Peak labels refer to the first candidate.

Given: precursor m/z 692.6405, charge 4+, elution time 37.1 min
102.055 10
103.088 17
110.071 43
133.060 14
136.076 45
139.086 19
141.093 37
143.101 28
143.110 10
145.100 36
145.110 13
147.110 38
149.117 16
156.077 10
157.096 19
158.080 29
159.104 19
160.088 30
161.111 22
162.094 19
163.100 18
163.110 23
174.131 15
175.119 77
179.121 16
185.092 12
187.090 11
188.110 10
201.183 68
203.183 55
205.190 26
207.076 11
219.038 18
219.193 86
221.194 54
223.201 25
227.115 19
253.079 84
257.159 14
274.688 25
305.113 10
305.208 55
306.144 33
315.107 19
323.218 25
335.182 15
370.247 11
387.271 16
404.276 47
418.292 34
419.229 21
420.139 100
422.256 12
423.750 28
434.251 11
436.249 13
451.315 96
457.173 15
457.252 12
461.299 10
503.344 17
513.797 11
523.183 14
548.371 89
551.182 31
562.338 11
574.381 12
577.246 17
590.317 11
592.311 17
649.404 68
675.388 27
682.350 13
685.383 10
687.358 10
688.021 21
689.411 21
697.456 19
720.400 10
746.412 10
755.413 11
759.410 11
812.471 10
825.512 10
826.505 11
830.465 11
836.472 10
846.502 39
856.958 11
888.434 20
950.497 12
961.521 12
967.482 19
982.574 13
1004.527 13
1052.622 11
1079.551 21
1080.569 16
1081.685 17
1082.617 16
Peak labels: y1 = 451.32; y2 = 548.37; imm Y = 136.08; y5 = 846.50; y5 2+ = 423.75; y2 2+ = 274.69; y6 = 961.52; b13 2+ = 755.41; b6 = 1052.62; b13-H2O 2+ = 746.41; imm E = 102.06; y11-NH3 2+ = 685.38
Sequence: YK(+304.21)ETLLGGSAGGAVVVDPSNPK(+304.21)
Confidence: 85%
Close rivals: something unlisted 15%
Modified residues: an iTRAQ 8-plex tag on K2 and an iTRAQ 8-plex tag on K22
Theoretical neutral mass: 2766.5377 Da
Explained intensity: 16%
Bonds covered: 6 of 21
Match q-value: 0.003
Protein match: Rho GDP-dissociation inhibitor 3 (C7M84_014845, A0A3R7NUJ0)
Location: 52-73
Residues whose order the peaks leave open: Y1-L6, G7-A13, P18-N20

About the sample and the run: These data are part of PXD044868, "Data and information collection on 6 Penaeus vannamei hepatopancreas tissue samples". The sample under study is from Penaeus vannamei. The sample: material: hepatopancreas; treatment: white spot syndrome virus infection; time: 12 h post infection. Protease used: trypsin. Mass spectrometer: Q Exactive HF.